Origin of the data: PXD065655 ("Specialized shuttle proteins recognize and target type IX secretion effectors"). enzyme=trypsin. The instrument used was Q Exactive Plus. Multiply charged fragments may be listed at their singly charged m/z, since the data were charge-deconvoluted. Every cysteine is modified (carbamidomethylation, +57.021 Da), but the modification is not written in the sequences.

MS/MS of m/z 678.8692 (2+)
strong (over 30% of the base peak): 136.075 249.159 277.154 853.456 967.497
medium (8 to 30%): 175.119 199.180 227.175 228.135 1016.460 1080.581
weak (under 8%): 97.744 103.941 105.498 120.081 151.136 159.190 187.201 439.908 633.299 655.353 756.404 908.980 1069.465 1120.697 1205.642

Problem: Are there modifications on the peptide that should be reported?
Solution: No, none.

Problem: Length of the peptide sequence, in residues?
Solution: Number of residues: 11.

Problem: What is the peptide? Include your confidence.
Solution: YLINPTFSFVR
How sure: firm

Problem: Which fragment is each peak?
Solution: imm F 120.081, imm Y 136.075, y_1 175.119, internal LI-CO 199.180, internal LI 227.175, internal IN 228.135, a_2 249.159, b_2 277.154, y_5 655.353, y_6 756.404, y_7 853.456, y_8 967.497, y_9 1080.581